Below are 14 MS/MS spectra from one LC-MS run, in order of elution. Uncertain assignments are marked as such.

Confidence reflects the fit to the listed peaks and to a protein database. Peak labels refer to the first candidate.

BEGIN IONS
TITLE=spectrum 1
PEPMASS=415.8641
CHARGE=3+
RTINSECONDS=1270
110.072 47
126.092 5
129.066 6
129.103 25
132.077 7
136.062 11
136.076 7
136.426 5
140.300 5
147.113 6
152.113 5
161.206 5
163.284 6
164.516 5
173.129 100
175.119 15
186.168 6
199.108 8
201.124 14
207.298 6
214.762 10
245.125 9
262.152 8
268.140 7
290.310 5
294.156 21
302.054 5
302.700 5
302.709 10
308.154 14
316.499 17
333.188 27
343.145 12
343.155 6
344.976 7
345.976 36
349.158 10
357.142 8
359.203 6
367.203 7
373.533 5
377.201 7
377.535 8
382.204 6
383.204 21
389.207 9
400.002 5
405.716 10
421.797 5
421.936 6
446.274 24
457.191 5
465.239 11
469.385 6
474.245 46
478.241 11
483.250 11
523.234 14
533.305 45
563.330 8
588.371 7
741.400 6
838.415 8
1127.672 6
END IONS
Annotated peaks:
y1+	175.119
y2+	262.152
y3+	333.188
y4+	446.274
y5+	533.305
y7+	741.400
y9++	523.234
y9+++	349.158
b2+	201.124
b6++	357.142
y2-NH3+	245.125
y8-H3PO4++	405.716
y9-H3PO4++	474.245
b5-H3PO4+	478.241
b6-H3PO4++	308.154
a2+	173.129
precursor-H3PO4+++	383.204
immonium H	110.072
Peptide call: SLHS(+79.97)AHSLASR - 0.99
Theoretical neutral mass: 1244.5663 Da; Precursor mass error: +3.3 ppm; Cleavages seen: 7 of 10; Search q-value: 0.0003; Order taken from the database: S1-L2, H3-S4, A5-H6

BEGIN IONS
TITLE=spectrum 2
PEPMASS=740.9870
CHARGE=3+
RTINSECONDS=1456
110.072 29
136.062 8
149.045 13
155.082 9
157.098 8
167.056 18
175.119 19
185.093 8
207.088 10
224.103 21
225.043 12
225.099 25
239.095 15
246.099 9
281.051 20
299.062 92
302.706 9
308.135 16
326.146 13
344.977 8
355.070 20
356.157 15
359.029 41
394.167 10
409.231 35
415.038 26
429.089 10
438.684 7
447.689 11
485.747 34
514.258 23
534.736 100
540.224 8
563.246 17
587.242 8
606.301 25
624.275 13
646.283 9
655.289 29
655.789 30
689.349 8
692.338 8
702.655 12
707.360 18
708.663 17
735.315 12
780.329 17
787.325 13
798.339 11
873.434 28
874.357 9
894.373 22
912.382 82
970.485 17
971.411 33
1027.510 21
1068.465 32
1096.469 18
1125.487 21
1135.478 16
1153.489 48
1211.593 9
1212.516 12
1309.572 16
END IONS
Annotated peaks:
y1+	175.119
y3+	409.231
y6+	787.325
y6++	394.167
y7+	874.357
y8+	971.411
y9+	1068.465
y9++	534.736
y10+	1125.487
y10++	563.246
y11+	1212.516
y12+	1309.572
y12++	655.289
b2+	225.099
b3+	326.146
b6+	624.275
b7++	356.157
b8+	798.339
b9+	912.382
b11+	1096.469
b12+	1153.489
y6-H3PO4+	689.349
y8-H3PO4+	873.434
y9-H3PO4+	970.485
y9-H3PO4++	485.747
y10-H3PO4+	1027.510
y10-H3PO4++	514.258
y12-H3PO4+	1211.593
y12-H3PO4++	606.301
y12-H2O++	646.283
b2-H2O+	207.088
b3-H2O+	308.135
b8-H2O+	780.329
b9-H2O+	894.373
b9-H2O++	447.689
b11-NH3++	540.224
b12-H2O+	1135.478
precursor-NH3+++	735.315
int. GP	155.082
int. PS-CO	157.098
int. PS	185.093
int. PSNSSN	587.242
immonium H	110.072
y12++ iso1	655.789
Peptide call: HSTPSNSSNPSGPPSPNS(+79.97)PHR - 0.95
Theoretical neutral mass: 2219.9345 Da; Precursor mass error: +2.1 ppm; Cleavages seen: 14 of 20; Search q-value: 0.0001; Order taken from the database: H1-S2, P4-N6, P16-S18, P19-H20

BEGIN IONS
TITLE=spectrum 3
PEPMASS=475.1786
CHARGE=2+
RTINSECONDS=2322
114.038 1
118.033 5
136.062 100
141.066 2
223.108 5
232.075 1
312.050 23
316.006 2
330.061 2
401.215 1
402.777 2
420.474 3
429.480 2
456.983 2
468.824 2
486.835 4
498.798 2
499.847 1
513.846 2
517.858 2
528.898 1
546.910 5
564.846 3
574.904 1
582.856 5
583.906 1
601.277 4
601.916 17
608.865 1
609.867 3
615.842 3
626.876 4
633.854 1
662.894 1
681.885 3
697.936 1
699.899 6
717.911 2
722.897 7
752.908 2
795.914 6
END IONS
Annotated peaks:
y3+	401.215
y5-H3PO4+	601.277
a2+	223.108
Peptide call: SYMS(+79.97)PER - 0.65; S(+79.97)YMSPER - 0.20
The doubt is over which residue is modified.

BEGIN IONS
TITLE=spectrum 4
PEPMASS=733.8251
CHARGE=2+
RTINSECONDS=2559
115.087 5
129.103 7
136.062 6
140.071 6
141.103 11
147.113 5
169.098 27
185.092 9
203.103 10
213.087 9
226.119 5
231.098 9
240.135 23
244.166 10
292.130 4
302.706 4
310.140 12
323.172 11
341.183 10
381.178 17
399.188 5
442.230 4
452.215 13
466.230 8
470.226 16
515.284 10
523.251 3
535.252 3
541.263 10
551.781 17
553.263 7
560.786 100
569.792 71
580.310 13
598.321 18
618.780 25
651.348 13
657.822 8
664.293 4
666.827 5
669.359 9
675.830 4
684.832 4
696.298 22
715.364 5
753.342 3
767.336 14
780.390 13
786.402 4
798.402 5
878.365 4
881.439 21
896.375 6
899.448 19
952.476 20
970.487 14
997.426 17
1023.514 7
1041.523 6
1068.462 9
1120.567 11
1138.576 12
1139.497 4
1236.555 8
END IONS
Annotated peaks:
y1+	147.113
y2+	244.166
y6+	696.298
y7+	767.336
y8+	896.375
y9+	997.426
y10+	1068.462
y11+	1139.497
y12+	1236.555
y12++	618.780
b2+	231.098
b4+	399.188
b5+	470.226
y1-H2O+	129.103
y6-H3PO4+	598.321
y7-H3PO4+	669.359
y8-H3PO4+	798.402
y8-H2O+	878.365
y9-H3PO4+	899.448
y10-H3PO4+	970.487
y11-H3PO4+	1041.523
y12-H3PO4+	1138.576
y12-H3PO4++	569.792
b2-H2O+	213.087
b3-H2O+	310.140
b4-H2O+	381.178
b5-H2O+	452.215
b6-H2O+	553.263
b8-H2O+	753.342
a2+	203.103
a5+	442.230
precursor-H3PO4++	684.832
int. PA-CO	141.103
int. PA	169.098
int. PS	185.092
int. PAA	240.135
int. TPAA	341.183
int. PAATEA	541.263
Peptide call: ETPAATEAPSST(+79.97)PK - 0.45; ETPAATEAPSS(+79.97)TPK - 0.25; ETPAATEAPS(+79.97)STPK - 0.25
The doubt is over which residue is modified.

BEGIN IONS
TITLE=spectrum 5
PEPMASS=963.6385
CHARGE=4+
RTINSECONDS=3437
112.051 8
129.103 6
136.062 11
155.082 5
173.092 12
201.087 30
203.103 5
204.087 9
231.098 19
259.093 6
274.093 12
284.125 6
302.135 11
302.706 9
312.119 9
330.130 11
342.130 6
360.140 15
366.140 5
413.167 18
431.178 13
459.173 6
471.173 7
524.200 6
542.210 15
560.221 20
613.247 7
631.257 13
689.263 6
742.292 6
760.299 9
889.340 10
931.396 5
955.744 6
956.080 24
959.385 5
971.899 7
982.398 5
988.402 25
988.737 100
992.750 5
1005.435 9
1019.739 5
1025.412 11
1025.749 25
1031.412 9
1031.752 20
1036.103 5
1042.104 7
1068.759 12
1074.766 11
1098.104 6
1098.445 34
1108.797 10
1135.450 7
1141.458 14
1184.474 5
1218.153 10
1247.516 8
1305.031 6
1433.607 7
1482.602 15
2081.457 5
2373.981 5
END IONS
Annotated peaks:
y9+	1005.435
y26+++	988.402
y27+++	1031.412
y29+++	1098.104
b2+	201.087
b3+	302.135
b4+	431.178
b5+	560.221
b6+	631.257
b7+	760.299
b8+	889.340
y1-H2O+	129.103
b3-H2O+	284.125
b4-H2O+	413.167
b5-H2O+	542.210
b6-H2O+	613.247
b7-H2O+	742.292
a2+	173.092
precursor-NH3++++	959.385
int. EEA-H2O	312.119
int. EEA	330.130
int. ETE-H2O	342.130
int. ETE	360.140
int. EEAE	459.173
int. PEED	471.173
y27+++ iso1	1031.752
Peptide call: AETEEAEEPEEDGEEHVC(+57.02)VSASKHS(+79.97)PTEDEESAK - 0.35; AETEEAEEPEEDGEEHVC(+57.02)VSAS(+79.97)KHSPTEDEESAK - 0.15; AETEEAEEPEEDGEEHVC(+57.02)VS(+79.97)ASKHSPTEDEESAK - 0.10
The doubt is over which residue is modified.

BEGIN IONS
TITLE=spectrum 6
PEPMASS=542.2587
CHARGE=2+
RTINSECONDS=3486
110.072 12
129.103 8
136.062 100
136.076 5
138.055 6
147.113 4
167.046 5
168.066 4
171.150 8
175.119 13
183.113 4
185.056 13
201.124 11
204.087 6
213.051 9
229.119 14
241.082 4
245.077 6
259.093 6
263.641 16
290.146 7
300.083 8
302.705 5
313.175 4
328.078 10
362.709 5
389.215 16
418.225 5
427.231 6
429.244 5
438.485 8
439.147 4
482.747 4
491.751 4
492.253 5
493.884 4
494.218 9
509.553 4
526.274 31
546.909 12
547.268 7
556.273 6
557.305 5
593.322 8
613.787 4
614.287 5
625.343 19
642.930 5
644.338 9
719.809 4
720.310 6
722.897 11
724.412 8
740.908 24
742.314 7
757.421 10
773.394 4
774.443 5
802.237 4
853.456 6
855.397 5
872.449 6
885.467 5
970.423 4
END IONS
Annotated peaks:
y1+	147.113
y6+	742.314
y7+	855.397
y8+	970.423
b2+	229.119
y1-H2O+	129.103
y5-H3PO4+	557.305
y6-H3PO4+	644.338
y7-H3PO4+	757.421
y8-H3PO4+	872.449
a2+	201.124
Peptide call: LDLSNVQS(+79.97)K - 0.90
Theoretical neutral mass: 1082.5009 Da; Precursor mass error: +1.8 ppm; Cleavages seen: 4 of 8; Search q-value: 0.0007; Order taken from the database: S4-S8

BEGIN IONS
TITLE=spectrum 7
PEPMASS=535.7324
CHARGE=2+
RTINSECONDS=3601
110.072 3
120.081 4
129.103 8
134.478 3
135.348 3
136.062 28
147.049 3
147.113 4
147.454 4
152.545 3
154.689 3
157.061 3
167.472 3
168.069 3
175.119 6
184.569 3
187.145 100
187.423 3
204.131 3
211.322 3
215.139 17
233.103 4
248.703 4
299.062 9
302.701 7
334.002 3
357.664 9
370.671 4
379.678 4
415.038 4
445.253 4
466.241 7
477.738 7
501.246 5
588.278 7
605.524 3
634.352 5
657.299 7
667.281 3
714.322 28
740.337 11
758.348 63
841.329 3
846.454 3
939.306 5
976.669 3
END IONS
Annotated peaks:
y1+	175.119
y3+	501.246
y4+	588.278
b2+	215.139
y5-H3PO4+	657.299
y6-H3PO4+	758.348
y6-H3PO4++	379.678
a2+	187.145
Peptide call: TITS(+79.97)SYYR - 0.85; TIT(+79.97)SSYYR - 0.15
The doubt is over which residue is modified.
Theoretical neutral mass: 1069.4481 Da; Precursor mass error: +2.0 ppm; Cleavages seen: 4 of 7; Order taken from the database: T1-I2, T3-S4

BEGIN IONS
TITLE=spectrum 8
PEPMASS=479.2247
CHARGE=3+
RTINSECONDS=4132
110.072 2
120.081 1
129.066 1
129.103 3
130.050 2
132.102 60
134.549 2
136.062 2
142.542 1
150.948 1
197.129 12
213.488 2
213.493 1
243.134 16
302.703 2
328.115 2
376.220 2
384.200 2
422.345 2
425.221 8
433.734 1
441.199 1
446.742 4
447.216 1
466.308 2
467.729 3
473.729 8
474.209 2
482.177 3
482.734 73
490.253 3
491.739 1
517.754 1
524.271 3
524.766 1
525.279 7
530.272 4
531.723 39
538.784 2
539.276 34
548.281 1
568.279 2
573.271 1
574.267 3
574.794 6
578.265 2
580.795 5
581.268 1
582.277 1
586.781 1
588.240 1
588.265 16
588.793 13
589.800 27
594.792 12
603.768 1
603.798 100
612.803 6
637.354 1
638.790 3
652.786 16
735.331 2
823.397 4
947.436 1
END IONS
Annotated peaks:
y1+	132.102
b4+	482.177
b6+	735.331
b8++	474.209
b9++	531.723
b10++	588.265
b11++	652.786
y2-H2O+	243.134
b4-H3PO4+	384.200
b6-H3PO4+	637.354
b8-H3PO4++	425.221
b9-H3PO4++	482.734
b10-H3PO4++	539.276
b11-H3PO4++	603.798
int. PDD	328.115
int. PDDL	441.199
int. PRPDD	581.268
Peptide call: ASS(+79.97)RPRPDDLEI - 0.60; AS(+79.97)SRPRPDDLEI - 0.35
The doubt is over which residue is modified.

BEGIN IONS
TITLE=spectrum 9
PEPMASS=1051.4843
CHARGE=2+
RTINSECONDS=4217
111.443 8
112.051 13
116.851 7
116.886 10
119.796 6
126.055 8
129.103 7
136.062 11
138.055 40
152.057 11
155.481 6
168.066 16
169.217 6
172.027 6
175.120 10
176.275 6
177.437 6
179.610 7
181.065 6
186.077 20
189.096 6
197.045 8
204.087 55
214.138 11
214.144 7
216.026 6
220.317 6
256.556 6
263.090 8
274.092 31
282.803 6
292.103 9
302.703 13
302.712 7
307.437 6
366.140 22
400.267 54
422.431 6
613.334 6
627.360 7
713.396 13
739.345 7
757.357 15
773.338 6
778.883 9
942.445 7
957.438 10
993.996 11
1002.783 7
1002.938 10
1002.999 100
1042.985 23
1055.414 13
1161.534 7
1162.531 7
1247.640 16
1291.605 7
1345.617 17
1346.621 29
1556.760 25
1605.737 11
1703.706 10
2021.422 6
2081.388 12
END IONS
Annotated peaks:
y1+	175.120
y3+	400.267
y6+	713.396
y10+	1161.534
y12+	1345.617
b8+	757.357
y12-H3PO4+	1247.640
b8-H2O+	739.345
b14-H3PO4+	1291.605
y10+ iso1	1162.531
y12+ iso1	1346.621
Peptide call: MGPSSSPIPSPSPS(+79.97)PTDPKR - 0.75; MGPSSSPIPSPS(+79.97)PSPTDPKR - 0.10
The doubt is over which residue is modified.

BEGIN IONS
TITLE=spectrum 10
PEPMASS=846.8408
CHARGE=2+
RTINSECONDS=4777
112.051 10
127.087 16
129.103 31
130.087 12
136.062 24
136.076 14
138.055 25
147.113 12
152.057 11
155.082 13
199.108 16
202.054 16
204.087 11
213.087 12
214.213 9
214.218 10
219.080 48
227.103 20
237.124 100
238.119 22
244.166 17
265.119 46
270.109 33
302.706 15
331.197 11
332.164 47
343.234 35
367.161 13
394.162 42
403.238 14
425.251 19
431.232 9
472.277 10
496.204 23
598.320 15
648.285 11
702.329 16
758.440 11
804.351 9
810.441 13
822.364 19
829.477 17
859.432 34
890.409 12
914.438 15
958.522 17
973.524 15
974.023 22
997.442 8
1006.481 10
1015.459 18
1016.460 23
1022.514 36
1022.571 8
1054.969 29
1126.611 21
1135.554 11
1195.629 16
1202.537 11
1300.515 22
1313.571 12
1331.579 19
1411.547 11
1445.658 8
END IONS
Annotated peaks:
y1+	147.113
y3+	343.234
y4+	472.277
b2+	265.119
b3+	394.162
y1-H2O+	129.103
y1-NH3+	130.087
y9-H3PO4+	1015.459
a2+	237.124
immonium Y	136.076
y9-H3PO4+ iso1	1016.460
Peptide call: TYEWS(+79.97)SEEEEPVK - 0.50; TYEWSS(+79.97)EEEEPVK - 0.45
The doubt is over which residue is modified.

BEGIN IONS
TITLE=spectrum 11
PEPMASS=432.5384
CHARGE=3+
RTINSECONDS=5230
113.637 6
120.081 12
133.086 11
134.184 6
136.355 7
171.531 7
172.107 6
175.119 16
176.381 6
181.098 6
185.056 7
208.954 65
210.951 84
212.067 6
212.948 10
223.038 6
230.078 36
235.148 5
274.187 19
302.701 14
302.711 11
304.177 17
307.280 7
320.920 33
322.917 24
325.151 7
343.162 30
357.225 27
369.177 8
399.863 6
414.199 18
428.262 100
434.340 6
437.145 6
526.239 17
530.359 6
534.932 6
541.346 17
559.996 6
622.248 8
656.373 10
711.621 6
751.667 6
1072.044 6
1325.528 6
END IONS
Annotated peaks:
y1+	175.119
y2+	274.187
y4+	526.239
b2+	230.078
b3+	343.162
b4+	414.199
y3-H3PO4+	357.225
y4-H3PO4+	428.262
y5-H3PO4+	541.346
y6-H3PO4+	656.373
b2-H2O+	212.067
b3-H2O+	325.151
Peptide call: DNLAQDLAT(+79.97)VR - 0.99
Theoretical neutral mass: 1294.5918 Da; Precursor mass error: +1.2 ppm; Cleavages seen: 6 of 10; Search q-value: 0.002; Order taken from the database: D1-N2, Q5-L7, A8-T9

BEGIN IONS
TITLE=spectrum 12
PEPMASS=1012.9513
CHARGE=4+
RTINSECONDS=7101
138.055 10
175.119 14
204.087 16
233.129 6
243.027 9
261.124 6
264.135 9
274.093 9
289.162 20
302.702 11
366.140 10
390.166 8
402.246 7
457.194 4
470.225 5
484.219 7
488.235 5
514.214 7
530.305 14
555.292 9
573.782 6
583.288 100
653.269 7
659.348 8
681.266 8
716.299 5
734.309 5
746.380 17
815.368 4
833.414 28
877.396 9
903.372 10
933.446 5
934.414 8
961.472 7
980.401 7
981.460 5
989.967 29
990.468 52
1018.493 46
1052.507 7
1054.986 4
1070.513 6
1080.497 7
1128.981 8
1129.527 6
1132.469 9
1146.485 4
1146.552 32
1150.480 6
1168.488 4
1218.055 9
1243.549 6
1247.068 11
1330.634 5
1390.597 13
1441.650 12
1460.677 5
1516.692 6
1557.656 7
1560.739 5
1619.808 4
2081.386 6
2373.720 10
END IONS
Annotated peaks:
y1+	175.119
y2+	289.162
y3+	402.246
y4+	530.305
y5+	659.348
y6+	746.380
y7+	833.414
y8+	961.472
y9+	1018.493
y10+	1146.552
y10++	573.782
y16+	1560.739
y20++	989.967
y24++	1218.055
b6+	681.266
b11+	1168.488
b14+	1557.656
y10-NH3+	1129.527
y20-NH3++	981.460
b3-H3PO4+	264.135
b5-H3PO4+	484.219
b6-H3PO4+	583.288
b11-H3PO4+	1070.513
b11-H2O+	1150.480
b13-H3PO4+	1330.634
b15-H3PO4+	1516.692
a6+	653.269
int. PY-CO	233.129
int. PY	261.124
int. PYE	390.166
int. PTEE	457.194
int. PTTST	488.235
y20++ iso1	990.468
Peptide call: S(+79.97)PPYGVPTTSTPYEGPTEEPFSSGGGGSVQGQSSEQLNR - 0.98
Theoretical neutral mass: 4047.7647 Da; Precursor mass error: +2.8 ppm; Cleavages seen: 16 of 38; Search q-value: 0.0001; Order taken from the database: S1-V6, P7-T11, P12-E14, P16-E19, P20-S23, G24-V29

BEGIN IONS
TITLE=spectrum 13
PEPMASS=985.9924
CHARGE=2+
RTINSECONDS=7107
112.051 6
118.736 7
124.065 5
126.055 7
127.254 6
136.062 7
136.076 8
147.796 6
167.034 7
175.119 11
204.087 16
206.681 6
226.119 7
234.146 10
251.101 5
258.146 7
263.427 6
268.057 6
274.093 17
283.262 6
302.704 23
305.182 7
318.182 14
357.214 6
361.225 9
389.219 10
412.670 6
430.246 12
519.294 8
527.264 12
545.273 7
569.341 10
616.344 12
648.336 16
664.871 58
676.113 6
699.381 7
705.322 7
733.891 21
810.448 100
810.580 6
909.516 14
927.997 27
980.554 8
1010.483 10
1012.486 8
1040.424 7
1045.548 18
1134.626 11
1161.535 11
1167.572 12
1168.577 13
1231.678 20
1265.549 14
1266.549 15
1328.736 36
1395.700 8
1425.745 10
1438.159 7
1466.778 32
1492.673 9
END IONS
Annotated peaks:
y1+	175.119
y5+	569.341
y8+	810.448
y9+	909.516
y10+	980.554
y11++	519.294
y12+	1134.626
y13+	1231.678
y13++	616.344
y14+	1328.736
y14++	664.871
b3+	318.182
b4+	389.219
b12+	1161.535
y15-H3PO4++	699.381
b6-H3PO4+	545.273
a4+	361.225
int. PGA	226.119
Peptide call: LFGASS(+79.97)PPPGAVPSGPPLSR - 0.95
Theoretical neutral mass: 1969.9663 Da; Precursor mass error: +2.0 ppm; Cleavages seen: 11 of 19; Order taken from the database: L1-G3, S5-S6, P13-G15, P16-S19

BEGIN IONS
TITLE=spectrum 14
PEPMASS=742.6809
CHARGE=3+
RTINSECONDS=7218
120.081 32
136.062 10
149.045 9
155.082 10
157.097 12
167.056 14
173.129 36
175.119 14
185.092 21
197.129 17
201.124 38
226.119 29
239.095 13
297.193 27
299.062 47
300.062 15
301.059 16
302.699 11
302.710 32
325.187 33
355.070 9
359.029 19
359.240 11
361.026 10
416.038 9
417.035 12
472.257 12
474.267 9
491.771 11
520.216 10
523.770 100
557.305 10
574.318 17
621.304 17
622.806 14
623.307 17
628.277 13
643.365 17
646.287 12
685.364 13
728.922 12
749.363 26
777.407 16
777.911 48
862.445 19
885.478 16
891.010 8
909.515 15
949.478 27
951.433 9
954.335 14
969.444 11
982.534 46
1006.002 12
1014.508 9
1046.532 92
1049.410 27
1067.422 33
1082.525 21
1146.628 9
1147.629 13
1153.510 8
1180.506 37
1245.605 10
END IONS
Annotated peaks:
y1+	175.119
y3+	359.240
y4+	474.267
y5+	621.304
y6+	749.363
y7+	862.445
y8+	949.478
y9+	1046.532
y9++	523.770
b8+	954.335
b9+	1067.422
b10+	1180.506
y5-CH4SO+	557.305
y6-CH4SO+	685.364
y8-CH4SO+	885.478
y9-CH4SO+	982.534
y9-CH4SO++	491.771
b9-H3PO4+	969.444
b9-H2O+	1049.410
b10-H3PO4+	1082.525
Peptide call: SNS(+79.97)PTHYSLLPSLQM(+15.99)DALR - 0.60; S(+79.97)NSPTHYSLLPSLQM(+15.99)DALR - 0.25; SNSPT(+79.97)HYSLLPSLQM(+15.99)DALR - 0.10
The doubt is over which residue is modified.

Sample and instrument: This sample is of Homo sapiens origin. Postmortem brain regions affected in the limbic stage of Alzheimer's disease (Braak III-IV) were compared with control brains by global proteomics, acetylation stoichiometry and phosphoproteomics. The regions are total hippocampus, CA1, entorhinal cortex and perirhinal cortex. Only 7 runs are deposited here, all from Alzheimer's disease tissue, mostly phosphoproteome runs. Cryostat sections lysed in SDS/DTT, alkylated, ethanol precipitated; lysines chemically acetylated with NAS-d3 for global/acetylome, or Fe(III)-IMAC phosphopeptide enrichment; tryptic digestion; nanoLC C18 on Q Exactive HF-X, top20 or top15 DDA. Conditions of this sample: material: brain tissue, hippocampal formation; clinical group: Alzheimer's disease (Braak stage III-IV); extract: Fe(III)-IMAC phosphopeptide enrichment. Cleaved with trypsin. Ions fragmented via HCD.